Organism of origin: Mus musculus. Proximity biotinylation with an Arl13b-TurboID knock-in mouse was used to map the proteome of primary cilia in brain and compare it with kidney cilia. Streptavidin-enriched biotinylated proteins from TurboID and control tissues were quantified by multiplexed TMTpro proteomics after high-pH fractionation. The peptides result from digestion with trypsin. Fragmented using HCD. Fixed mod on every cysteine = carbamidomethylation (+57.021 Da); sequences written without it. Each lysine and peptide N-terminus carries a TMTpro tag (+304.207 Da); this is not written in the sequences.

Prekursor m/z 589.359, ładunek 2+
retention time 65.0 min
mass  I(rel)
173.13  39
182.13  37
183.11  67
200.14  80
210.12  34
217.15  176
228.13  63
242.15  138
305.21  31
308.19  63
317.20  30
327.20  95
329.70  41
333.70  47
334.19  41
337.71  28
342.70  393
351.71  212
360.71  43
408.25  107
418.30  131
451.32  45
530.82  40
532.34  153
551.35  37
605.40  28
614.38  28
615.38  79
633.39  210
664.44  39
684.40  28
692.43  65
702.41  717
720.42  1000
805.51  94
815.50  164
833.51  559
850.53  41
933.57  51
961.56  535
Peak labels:
- QV-CO internal, 200.14
- y2, 217.15
- QV internal, 228.13
- IQ internal, 242.15
- intact tag, 305.21
- y3-H2O, 327.20
- b1, 418.30
- b2, 532.34
- a3, 605.40
- b3-H2O, 615.38
- b3, 633.39
- a4, 692.43
- b4-H2O, 702.41
- b4, 720.42
- a5, 805.51
- b5-H2O, 815.50
- b5, 833.51
- a6, 933.57
- b6, 961.56
Peptide: LNTSIQVV (0.99)
Modified residues: only the fixed ones; Elemental formula: C46[13C]7H93N11[15N]2O16; Matched intensity: 75%; Cleavages seen: 6 of 7; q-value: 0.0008; From protein: Eukaryotic initiation factor 4A-II (Eif4a2, P10630); Taxon: Mus musculus; Specificity: one end was not made by the enzyme; Order not shown by the fragments: none